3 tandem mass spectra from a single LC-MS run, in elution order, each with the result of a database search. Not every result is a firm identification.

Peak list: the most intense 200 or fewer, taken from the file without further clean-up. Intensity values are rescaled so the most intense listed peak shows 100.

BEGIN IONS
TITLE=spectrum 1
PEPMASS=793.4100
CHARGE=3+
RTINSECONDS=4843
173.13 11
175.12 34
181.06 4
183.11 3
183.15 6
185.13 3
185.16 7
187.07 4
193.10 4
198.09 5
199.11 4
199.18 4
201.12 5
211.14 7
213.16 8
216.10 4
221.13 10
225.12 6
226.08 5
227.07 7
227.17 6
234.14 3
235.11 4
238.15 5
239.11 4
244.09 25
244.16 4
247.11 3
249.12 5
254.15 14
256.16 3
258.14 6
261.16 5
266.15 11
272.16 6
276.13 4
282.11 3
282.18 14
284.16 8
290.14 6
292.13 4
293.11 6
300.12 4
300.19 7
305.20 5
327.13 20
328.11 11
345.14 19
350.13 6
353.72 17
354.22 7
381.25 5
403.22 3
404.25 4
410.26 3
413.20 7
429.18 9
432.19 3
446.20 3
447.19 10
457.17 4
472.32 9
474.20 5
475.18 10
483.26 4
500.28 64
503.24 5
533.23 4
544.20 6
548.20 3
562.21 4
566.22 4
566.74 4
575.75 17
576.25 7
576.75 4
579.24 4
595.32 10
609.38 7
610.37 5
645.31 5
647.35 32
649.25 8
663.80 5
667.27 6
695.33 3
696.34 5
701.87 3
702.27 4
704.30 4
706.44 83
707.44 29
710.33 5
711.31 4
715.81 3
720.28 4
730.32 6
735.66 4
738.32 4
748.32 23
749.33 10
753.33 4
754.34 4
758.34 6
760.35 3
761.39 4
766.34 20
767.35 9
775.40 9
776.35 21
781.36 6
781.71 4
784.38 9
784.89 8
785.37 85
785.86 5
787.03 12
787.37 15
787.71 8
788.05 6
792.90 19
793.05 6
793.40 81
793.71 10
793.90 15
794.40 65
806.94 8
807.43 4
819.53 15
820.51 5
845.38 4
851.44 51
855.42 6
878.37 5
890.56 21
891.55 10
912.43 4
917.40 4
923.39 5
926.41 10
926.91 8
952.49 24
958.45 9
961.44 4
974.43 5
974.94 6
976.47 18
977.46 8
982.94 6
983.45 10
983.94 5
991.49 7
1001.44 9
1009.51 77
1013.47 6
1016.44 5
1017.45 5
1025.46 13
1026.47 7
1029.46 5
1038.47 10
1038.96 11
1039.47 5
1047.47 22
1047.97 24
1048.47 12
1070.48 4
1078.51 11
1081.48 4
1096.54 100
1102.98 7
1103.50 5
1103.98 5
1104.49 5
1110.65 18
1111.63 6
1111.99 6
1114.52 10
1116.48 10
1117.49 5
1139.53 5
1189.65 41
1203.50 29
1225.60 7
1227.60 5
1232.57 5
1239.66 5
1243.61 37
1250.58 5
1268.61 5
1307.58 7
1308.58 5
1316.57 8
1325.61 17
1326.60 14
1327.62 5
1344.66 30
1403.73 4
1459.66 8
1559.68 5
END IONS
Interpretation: not identified
Neutral mass: 2377.208 Da

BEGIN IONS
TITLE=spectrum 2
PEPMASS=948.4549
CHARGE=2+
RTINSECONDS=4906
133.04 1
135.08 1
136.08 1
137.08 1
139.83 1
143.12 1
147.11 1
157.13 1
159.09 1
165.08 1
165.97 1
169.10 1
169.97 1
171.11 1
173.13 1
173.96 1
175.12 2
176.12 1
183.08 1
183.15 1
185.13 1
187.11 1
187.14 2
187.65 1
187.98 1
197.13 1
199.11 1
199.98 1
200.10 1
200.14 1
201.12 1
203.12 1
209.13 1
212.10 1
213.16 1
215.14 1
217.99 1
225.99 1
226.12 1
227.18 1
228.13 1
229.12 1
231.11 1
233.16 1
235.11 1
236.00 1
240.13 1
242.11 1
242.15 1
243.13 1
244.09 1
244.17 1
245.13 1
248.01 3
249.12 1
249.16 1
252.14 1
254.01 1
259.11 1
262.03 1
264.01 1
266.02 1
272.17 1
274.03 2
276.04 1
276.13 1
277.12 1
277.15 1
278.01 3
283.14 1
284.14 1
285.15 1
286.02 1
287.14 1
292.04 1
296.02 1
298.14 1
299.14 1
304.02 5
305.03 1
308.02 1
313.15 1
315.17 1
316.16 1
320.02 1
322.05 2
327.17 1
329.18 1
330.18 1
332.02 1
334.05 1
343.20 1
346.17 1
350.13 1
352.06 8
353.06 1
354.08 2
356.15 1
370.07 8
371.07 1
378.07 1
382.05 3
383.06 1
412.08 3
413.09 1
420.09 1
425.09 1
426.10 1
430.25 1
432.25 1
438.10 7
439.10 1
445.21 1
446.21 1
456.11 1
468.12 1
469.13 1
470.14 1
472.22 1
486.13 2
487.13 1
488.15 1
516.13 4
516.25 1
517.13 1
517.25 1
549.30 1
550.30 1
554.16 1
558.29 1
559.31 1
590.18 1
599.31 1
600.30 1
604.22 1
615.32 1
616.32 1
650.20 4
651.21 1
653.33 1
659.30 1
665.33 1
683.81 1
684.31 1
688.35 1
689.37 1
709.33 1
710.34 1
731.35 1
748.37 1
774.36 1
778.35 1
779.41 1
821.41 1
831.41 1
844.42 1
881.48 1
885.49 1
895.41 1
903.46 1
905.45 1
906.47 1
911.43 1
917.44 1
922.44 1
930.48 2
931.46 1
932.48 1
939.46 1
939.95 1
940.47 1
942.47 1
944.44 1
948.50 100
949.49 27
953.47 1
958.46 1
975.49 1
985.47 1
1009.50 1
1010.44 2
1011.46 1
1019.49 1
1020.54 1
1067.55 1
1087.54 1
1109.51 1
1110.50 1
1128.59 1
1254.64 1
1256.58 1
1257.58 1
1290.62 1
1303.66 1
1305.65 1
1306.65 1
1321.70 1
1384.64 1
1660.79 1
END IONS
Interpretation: no reliable match
Neutral mass: 1894.895 Da

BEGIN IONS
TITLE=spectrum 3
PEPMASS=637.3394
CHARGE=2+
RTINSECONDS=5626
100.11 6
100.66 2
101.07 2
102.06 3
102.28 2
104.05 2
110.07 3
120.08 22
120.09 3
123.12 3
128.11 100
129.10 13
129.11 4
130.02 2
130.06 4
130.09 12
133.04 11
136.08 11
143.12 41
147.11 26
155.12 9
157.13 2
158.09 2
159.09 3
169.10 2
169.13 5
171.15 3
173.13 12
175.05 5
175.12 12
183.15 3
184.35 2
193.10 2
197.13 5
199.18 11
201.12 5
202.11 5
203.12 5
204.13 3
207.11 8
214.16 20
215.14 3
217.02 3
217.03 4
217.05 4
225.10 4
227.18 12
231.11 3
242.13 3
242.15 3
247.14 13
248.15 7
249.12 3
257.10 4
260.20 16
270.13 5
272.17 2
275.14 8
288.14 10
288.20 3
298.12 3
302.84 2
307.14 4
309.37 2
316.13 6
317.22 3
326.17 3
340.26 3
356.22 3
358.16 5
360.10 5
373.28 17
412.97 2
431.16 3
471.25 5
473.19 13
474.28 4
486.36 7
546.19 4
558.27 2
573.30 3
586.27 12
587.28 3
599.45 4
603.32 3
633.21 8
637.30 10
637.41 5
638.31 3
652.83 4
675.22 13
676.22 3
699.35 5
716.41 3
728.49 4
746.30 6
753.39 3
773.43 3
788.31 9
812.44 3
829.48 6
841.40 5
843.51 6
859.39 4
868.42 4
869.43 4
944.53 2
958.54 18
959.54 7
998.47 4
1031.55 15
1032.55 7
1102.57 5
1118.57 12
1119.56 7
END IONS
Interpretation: none found
Neutral mass: 1272.664 Da

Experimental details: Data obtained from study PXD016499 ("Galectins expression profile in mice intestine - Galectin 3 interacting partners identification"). Organism: Mus musculus. Sample conditions: strain: C57BL/6; material: jejunum enterocytes. Proteins were proteolysed with trypsin. MS2 fragmentation method: HCD.